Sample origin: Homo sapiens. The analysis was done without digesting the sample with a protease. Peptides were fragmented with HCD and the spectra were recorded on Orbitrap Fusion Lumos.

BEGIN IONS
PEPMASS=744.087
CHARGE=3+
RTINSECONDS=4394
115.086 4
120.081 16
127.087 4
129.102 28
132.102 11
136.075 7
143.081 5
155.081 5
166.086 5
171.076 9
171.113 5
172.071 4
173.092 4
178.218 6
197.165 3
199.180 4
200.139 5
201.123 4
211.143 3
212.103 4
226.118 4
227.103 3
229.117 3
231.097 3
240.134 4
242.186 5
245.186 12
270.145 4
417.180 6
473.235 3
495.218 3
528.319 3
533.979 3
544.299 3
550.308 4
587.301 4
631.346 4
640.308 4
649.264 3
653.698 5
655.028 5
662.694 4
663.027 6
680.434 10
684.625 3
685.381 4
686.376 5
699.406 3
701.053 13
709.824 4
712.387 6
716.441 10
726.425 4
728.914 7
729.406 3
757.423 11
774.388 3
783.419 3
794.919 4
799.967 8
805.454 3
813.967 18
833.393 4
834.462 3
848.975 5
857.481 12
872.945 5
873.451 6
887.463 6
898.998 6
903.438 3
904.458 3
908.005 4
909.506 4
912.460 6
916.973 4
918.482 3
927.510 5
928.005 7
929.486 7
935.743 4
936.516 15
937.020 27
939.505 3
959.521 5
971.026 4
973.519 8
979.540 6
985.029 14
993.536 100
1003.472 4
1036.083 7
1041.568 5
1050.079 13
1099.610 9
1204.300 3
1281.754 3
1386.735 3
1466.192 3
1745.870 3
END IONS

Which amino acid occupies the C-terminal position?
Leucine or isoleucine [L/I].

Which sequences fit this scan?
1. KILESDRKEPLFGISTGNLI 99%

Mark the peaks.
b18++ at 993.536 | b17++ M+1 at 937.020 | b14++ at 813.967 | imm(F) at 120.081 | b17++ at 936.516 | b18-NH3++ at 985.029 | b19++ at 1050.079 | b15++ at 857.481 | y2+ at 245.186 | b13++ at 757.423 | y1+ at 132.102 | b9+ at 1099.610 | b17-NH3++ at 928.005 | b12++ at 728.914 | y17-H2O++ at 929.486 | b16-H2O++ at 898.998 | b2+ at 242.186 | b17-H2O++ at 927.510 | b19-NH3++ at 1041.568 | b6+ at 686.376 | internal GI at 171.113 | b15-NH3++ at 848.975 | y6-NH3+ at 587.301 | internal GN at 172.071 | internal IS at 201.123 | b9++ at 550.308 | b16++ at 908.005 | b14-NH3++ at 805.454 | internal EP at 227.103 | internal PL at 211.143 | y7-H2O+ at 699.406 | internal PLFGI at 528.319

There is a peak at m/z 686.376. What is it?
m/z 686.376 is labelled b6+, which refers to the first 6 residues (KILESD), charge 1+.